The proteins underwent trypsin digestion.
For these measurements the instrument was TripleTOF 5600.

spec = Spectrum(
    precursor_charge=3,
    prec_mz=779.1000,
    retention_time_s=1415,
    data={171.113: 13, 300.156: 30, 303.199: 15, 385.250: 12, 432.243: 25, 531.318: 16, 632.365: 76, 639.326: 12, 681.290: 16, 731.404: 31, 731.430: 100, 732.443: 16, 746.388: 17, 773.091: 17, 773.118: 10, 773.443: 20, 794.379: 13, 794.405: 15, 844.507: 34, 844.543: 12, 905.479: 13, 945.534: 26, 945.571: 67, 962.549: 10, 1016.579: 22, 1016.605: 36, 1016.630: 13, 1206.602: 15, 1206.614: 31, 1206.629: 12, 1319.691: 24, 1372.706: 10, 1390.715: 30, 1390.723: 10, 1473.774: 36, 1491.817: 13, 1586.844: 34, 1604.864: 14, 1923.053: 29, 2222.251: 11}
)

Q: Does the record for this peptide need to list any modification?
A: Nope.

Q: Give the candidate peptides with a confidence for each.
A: LGELLTAHQQDLATLVTVEVGK
Estimated confidence: 0.99

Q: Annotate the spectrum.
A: b2 (171.113), b3 (300.156), y3 (303.199), y4 (432.243), y5 (531.318), y6 (632.365), y7 (731.430), b14++ (746.388), parent-H2O+++ (773.091), y8 (844.507), y17++ (905.479), y9 (945.571), y10 (1016.605), b11 (1206.614), b12 (1319.691), b13-H2O (1372.706), b13 (1390.723), b14-H2O (1473.774), b15-H2O (1586.844), b15 (1604.864), y18 (1923.053)

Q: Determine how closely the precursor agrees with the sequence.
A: The expected m/z is 779.1004, making the error -0.6 ppm.